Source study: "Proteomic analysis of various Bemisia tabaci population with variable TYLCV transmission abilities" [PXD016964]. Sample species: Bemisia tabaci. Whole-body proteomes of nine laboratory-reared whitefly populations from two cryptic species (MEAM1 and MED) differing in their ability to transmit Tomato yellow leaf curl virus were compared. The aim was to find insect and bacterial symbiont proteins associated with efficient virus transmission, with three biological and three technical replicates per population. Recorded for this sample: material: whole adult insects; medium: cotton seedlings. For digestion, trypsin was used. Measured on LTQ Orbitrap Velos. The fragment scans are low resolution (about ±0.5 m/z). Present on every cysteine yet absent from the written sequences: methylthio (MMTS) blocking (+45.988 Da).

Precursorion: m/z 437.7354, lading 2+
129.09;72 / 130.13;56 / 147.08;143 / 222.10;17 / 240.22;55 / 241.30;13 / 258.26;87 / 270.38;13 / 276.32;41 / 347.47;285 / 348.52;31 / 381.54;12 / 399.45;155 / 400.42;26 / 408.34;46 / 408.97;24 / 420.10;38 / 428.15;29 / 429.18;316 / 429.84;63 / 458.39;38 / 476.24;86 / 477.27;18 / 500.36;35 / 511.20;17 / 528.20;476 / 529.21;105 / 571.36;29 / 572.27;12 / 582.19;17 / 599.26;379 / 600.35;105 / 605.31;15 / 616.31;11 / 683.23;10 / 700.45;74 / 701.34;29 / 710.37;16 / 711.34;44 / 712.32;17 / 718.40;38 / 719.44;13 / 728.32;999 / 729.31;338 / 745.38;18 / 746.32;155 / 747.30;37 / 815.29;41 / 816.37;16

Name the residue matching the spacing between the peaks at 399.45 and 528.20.
The match is glutamate (E): gap 128.75, residue mass 129.04.

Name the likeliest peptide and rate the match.
1. RLEEAEK 0.99

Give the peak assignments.
147.08 is y1; 258.26 is y2-H2O; 276.32 is y2; 347.47 is y3; 399.45 is b3; 400.42 is b3 iso1; 458.39 is y4-H2O; 476.24 is y4; 477.27 is y4 iso1; 500.36 is a4; 528.20 is b4; 529.21 is b4 iso1; 571.36 is a5; 599.26 is b5; 600.35 is b5 iso1; 711.34 is b6-NH3; 712.32 is b6-NH3 iso1; 718.40 is y6; 719.44 is y6 iso1; 728.32 is b6; 729.31 is b6 iso1

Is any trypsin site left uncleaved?
1, namely after R1.

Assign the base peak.
m/z 728.32 is b6: the first 6 residues (RLEEAE), charge 1+.